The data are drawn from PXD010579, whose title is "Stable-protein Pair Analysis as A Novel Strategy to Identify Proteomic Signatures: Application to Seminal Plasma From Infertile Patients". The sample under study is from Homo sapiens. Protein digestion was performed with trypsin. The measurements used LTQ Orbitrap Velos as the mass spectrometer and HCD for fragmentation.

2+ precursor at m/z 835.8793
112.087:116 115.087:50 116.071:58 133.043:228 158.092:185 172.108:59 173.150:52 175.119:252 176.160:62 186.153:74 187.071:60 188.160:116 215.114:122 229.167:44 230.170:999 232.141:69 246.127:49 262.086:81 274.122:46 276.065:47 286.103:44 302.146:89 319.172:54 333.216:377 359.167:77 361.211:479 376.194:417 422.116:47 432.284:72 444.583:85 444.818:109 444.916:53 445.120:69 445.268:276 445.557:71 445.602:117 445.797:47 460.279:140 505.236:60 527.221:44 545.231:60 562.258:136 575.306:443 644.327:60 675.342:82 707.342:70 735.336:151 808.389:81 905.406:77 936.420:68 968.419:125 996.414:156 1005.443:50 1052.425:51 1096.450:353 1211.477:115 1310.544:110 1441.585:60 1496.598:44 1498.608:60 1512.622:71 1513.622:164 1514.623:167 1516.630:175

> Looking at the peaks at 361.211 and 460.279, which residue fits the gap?
For a gap of 99.068, the match is valine (V), with residue mass 99.068.

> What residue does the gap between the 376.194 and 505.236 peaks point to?
Gap 129.042: glutamate (E), residue mass 129.043.

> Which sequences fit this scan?
[TMT6plex]-MVDC[Carbamidomethyl]TC[Carbamidomethyl]LGEGSGR (99%)

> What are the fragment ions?
112.087 (Imm-R-NH3), 133.043 (Imm-C(cam)), 158.092 (y(1)-NH3), 175.119 (y(1)), 187.071 (internal GE), 215.114 (y(2)-NH3), 230.170 (cleaved tag), 232.141 (y(2)), 246.127 (internal C[Carbamidomethyl]L-CO), 262.086 (internal C[Carbamidomethyl]T), 274.122 (internal C[Carbamidomethyl]L), 276.065 (internal DC[Carbamidomethyl]), 302.146 (y(3)-NH3), 319.172 (y(3)), 333.216 (a(1)), 359.167 (y(4)-NH3), 361.211 (b(1)), 376.194 (y(4)), 422.116 (internal C[Carbamidomethyl]TC[Carbamidomethyl]), 432.284 (a(2)), 460.279 (b(2)), 505.236 (y(5)), 545.231 (y(6)-NH3), 562.258 (y(6)), 575.306 (b(3)), 675.342 (y(7)), 707.342 (a(4)), 735.336 (b(4)), 936.420 (y(9)), 968.419 (a(6)), 996.414 (b(6)), 1096.450 (y(10)), 1211.477 (y(11)), 1310.544 (y(12))